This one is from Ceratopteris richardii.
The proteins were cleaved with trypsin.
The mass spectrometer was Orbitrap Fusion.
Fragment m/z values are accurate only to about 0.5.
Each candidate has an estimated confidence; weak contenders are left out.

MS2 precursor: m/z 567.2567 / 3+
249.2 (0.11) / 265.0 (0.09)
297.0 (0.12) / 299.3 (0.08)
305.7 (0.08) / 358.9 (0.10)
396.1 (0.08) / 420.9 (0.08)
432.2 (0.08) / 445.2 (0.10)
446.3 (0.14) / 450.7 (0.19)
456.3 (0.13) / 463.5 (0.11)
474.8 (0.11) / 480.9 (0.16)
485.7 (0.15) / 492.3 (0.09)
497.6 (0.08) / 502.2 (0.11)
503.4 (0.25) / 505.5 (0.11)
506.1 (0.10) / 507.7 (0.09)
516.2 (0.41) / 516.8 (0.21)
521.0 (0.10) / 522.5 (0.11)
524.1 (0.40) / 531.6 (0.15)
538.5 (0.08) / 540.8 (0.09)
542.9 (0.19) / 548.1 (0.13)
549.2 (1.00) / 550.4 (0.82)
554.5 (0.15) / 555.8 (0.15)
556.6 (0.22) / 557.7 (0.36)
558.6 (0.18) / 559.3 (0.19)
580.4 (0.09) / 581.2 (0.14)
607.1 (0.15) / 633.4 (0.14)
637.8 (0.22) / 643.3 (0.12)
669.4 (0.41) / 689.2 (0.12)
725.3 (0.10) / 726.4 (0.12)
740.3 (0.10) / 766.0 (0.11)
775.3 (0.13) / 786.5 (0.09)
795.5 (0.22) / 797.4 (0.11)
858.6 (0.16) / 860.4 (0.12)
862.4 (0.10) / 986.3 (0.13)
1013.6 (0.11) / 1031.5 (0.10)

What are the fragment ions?
669.4 y(5)+ | 538.5 y(9)++ | 797.4 b(7)+ | 1031.5 b(9)+ +YA | 516.2 b(9)++ | 633.4 b(11)++ +FS | 480.9 b(8)++ or y(8)++ | 740.3 y(6)+ or b(6)+

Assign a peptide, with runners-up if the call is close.
HMDQLDGYAFSYPR (confidence 95%)